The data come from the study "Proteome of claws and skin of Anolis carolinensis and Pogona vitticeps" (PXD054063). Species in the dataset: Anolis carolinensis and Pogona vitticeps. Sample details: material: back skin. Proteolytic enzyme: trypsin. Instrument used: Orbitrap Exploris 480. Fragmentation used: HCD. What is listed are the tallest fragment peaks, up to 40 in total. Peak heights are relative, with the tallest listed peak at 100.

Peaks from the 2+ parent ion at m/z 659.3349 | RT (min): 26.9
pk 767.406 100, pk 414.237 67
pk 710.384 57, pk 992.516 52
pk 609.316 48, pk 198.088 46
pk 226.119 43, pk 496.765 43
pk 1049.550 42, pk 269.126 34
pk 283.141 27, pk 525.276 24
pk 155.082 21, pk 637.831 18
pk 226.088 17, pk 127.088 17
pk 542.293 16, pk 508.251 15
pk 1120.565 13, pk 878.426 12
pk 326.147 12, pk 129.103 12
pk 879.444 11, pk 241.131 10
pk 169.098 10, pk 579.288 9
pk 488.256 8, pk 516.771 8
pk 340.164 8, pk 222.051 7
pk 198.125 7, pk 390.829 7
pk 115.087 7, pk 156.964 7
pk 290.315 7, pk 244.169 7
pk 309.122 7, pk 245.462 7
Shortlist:
#1 (carb)-GPAGPQGPSGAPGPK (70%)
Marked peaks: 127.09 is internal GP-CO; 129.10 is y1-H2O; 155.08 is internal GP; 169.10 is internal PA; 198.09 is b2; 198.13 is internal PQ-CO; 226.12 is internal PQ; 241.13 is a3; 244.17 is y2; 269.13 is b3; 283.14 is internal GPQ; 326.15 is b4; 340.16 is internal GPQG; 488.26 is y11-NH3²⁺; 496.77 is y11²⁺; 508.25 is internal PAGPQG; 525.28 is y12²⁺; 609.32 is y14²⁺; 710.38 is y8; 767.41 is y9; 878.43 is y10-NH3; 992.52 is y11; 1049.55 is y12; 1120.57 is y13